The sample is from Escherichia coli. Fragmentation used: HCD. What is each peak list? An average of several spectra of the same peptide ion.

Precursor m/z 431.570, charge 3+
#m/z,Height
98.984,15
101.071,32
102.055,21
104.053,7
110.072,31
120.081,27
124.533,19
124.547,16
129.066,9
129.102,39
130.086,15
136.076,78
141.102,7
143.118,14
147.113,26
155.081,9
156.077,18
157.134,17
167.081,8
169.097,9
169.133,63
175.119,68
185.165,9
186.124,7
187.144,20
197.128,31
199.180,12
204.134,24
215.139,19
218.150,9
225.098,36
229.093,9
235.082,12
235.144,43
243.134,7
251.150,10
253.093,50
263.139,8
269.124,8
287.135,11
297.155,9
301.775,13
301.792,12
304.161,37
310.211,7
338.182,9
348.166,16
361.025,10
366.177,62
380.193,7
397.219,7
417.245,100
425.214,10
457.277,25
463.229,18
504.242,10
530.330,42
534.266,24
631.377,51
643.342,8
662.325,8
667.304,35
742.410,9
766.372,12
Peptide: N(+0.98)HIPAQTLIER - 99%
Modifications: deamidation on N1
Calculated monoisotopic mass: 1291.6884 Da
Matched intensity: 53%
Bond coverage: 9 of 10
Taxon: Escherichia coli
Residues whose order the peaks leave open: N1-H2
Ions assigned: imm. Q (101.071), imm. E (102.055), imm. H (110.072), int. PA-CO (141.102), int. PA (169.097), y1 (175.119), int. TL-CO (187.144), int. TL-H2O (197.128), int. TL (215.139), a2 (225.098), b2-H2O (235.082), int. IE (243.134), int. HI (251.150), b2 (253.093), y2-NH3 (287.135), int. PAQ (297.155), y2 (304.161), a3 (338.182), b3-H2O (348.166), b3 (366.177), y3 (417.245), b4 (463.229), y4 (530.330), b5 (534.266), y5 (631.377), b6 (662.325), y6-NH3 (742.410)